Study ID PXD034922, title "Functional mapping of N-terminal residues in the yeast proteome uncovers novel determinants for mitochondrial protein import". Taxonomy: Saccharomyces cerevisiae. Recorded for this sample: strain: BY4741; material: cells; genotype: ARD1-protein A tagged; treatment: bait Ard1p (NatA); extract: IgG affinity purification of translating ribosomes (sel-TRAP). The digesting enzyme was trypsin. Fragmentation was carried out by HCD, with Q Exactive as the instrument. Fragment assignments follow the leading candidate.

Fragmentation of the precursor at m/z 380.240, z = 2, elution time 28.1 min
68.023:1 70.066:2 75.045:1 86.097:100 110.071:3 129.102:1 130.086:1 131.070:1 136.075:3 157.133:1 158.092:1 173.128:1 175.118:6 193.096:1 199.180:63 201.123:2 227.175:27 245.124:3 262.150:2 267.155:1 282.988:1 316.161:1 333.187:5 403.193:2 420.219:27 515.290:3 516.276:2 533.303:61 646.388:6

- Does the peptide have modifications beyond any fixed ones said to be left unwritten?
  None.

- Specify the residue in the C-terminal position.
  R = arginine.

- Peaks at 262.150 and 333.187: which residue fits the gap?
  The spacing comes out at 71.037. That corresponds to alanine (A), residue mass 71.037.

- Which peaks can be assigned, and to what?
  175.118 [y1 +R] | 262.150 [y2 +S] | 333.187 [y3 +A] | 420.219 [y4 +S] | 533.303 [y5 +L] | 267.155 [y5^2] | 646.388 [y6 +L] | 227.175 [b2 +LL] | 158.092 [y1-NH3] | 245.124 [y2-NH3] | 316.161 [y3-NH3] | 403.193 [y4-NH3] | 515.290 [y5-H2O] | 516.276 [y5-NH3] | 199.180 [a2] | 173.128 [internal-LS-CO] | 201.123 [internal-LS] | 86.097 [immonium L/I]

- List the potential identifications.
  * LLLSASR	almost certain